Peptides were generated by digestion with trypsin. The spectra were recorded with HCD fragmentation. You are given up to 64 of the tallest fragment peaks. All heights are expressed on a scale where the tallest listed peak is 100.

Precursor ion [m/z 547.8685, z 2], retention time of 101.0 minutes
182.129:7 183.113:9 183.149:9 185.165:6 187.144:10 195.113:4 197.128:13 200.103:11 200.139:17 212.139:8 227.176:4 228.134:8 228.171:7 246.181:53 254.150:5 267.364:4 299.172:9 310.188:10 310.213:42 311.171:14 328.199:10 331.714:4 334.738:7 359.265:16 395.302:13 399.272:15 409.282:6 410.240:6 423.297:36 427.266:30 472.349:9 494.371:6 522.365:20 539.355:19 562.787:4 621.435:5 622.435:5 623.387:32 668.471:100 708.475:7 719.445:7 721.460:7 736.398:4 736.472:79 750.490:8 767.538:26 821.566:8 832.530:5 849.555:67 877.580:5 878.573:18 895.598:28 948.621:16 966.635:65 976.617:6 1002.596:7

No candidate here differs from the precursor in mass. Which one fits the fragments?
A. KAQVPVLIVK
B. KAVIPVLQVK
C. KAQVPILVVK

Option A: KAQVPVLIVK.

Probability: 99%
Interpreted peaks: b2-H2O (182.129) | b2-NH3 (183.113) | internal VP (197.128) | internal AQ (200.103) | b2 (200.139) | internal LI (227.176) | internal QV (228.134) | y2-H2O (228.171) | y2 (246.181) | b5-NH3^2+ (254.150) | internal AQV (299.172) | b3-H2O (310.188) | internal PVL (310.213) | b3-NH3 (311.171) | b3 (328.199) | y6^2+ (334.738) | y3 (359.265) | a4 (399.272) | internal VPVL (409.282) | b4-NH3 (410.240) | internal PVLI (423.297) | b4 (427.266) | y4 (472.349) | internal PVLIV (522.365) | parent-NH3^2+ (539.355) | b6 (623.387) | y6 (668.471) | a7 (708.475) | b7-NH3 (719.445) | b7 (736.472) | y7 (767.538) | a8 (821.566) | b8-NH3 (832.530) | b8 (849.555) | y8-NH3 (878.573) | y8 (895.598) | b9 (948.621) | y9 (966.635)